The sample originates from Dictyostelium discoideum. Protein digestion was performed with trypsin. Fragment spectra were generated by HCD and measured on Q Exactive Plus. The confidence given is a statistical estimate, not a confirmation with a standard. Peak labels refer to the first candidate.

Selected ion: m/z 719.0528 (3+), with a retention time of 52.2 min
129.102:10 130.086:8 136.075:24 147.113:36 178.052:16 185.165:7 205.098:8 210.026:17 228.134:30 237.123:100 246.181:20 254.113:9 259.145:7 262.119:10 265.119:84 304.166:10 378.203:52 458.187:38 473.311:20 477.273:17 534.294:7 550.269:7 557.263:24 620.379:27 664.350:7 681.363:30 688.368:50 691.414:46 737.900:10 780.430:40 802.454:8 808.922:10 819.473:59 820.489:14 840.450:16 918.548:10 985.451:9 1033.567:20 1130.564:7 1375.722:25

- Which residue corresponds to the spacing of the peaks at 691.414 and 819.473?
  Observed difference: 128.059. Matching residue: glutamine (Q). Residue mass: 128.059.

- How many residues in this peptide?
  20 residues long.

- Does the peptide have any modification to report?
  Nope.

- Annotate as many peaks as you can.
  y1: 147.113
y2: 246.181
y4: 473.311
y5: 620.379
y6: 691.414
y7: 819.473
y8: 918.548
y9: 1033.567
y13: 1375.722
y13++: 688.368
y14++: 737.900
b2: 265.119
b3: 378.203
b4: 477.273
b5: 534.294
b6: 681.363
b7: 780.430
y1-H2O: 129.102
y1-NH3: 130.086
y7-NH3: 802.454
a2: 237.123
GF internal: 205.098
VQ internal: 228.134
FN internal: 262.119
VGF internal: 304.166
PSSAD internal: 458.187
Imm-Y: 136.075

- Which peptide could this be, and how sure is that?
  TYIVGFVPSSADVQAFNLVK
How sure: 99%

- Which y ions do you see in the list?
  y1, y2, y4, y5, y6, y7, y8, y9, y13 and y14.

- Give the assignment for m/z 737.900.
  The signal at m/z 737.900 is annotated y14++: the last 14 residues (VPSSADVQAFNLVK), charge 2+.